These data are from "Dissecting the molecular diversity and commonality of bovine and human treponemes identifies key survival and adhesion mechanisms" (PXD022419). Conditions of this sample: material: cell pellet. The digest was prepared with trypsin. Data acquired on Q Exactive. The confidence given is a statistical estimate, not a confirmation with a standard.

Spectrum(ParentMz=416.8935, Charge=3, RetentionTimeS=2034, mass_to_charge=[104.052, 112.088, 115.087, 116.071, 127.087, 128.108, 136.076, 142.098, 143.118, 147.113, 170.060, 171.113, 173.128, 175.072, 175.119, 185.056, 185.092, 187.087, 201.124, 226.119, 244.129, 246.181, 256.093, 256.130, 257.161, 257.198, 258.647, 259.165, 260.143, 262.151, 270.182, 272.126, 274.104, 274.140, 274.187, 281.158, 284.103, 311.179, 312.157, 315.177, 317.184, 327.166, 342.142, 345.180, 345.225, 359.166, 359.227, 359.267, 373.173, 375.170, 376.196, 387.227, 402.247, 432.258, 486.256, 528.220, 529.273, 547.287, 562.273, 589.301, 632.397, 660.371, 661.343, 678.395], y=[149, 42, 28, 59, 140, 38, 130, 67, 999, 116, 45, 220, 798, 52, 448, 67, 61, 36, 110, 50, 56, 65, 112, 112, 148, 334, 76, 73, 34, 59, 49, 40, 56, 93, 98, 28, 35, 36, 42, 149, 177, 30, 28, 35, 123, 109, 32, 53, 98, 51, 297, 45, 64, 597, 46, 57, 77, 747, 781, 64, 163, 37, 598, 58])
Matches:
#1 MKDTLIDSAVR | 99%
Modifications: none | Molecular formula: C52H93N15O18S | Share of listed intensity explained: 30% | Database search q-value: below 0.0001 | Source protein: Adenine phosphoribosyltransferase (apt, A0AA87NUG6) | Position in protein: 1-11 | Precursor neutral mass: 1247.659 Da | Residues the ladder does not order: M1-K2
Fragment assignments:
Imm-M: 104.052
Imm-R-NH3: 112.088
y1: 175.119
int. DSA-H2O: 256.093
y2-NH3: 257.161
b2: 260.143
int. DSA: 274.104
y2: 274.187
y3: 345.225
int. DSAV: 373.173
b3: 375.170
y7²⁺: 387.227
y4: 432.258
y5-H2O: 529.273
y5: 547.287
b5: 589.301
y6: 660.371